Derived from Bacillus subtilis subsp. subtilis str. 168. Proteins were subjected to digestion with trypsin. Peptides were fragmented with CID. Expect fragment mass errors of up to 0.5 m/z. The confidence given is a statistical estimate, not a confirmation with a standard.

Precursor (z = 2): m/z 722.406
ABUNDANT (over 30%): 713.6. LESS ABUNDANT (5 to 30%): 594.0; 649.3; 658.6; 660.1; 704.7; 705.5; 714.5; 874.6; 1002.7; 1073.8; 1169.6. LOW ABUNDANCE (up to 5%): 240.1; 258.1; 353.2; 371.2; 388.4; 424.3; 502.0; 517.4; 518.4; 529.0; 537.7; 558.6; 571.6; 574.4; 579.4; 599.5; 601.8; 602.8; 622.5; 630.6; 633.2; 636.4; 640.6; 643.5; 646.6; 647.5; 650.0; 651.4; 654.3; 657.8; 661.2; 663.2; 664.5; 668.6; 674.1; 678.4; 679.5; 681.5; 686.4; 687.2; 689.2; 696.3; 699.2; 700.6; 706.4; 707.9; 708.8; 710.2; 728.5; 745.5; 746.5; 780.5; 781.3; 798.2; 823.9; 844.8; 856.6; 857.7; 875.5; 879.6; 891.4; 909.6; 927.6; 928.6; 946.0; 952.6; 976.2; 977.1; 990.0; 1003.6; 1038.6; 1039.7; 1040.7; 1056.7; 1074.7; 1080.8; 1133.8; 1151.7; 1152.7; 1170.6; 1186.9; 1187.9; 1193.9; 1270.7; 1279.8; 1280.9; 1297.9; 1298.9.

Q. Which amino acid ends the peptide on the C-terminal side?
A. Residue: lysine (K).

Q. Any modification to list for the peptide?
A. No, there is none to report.

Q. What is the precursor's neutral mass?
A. The value is 1442.797 Da, the product of (m/z − 1.00728) and 2.

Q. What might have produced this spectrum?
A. EQLAKEVEELKK
How sure: 99%
Lower-ranked matches: none in contention

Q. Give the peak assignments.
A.
precursor-H2O²⁺: 713.6
y11-H2O²⁺ or b11²⁺: 649.3
b10: 1169.6
y7: 874.6
y9: 1073.8
y10²⁺: 594.0
y8: 1002.7
y6: 745.5
y9+i: 1074.7
b3-H2O: 353.2
y7+i: 875.5
y8+i: 1003.6
y4: 517.4
b10+i: 1170.6
y10: 1186.9
y5: 646.6
b10-H2O: 1151.7
b8: 927.6
b11-H2O: 1279.8
y7-NH3: 857.7
y7-H2O: 856.6
b6-H2O: 681.5
b9-H2O: 1038.6
y6+i: 746.5
y4+i: 518.4
b8+i: 928.6
y5+i: 647.5
y10+i: 1187.9

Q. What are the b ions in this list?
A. b8 and b10.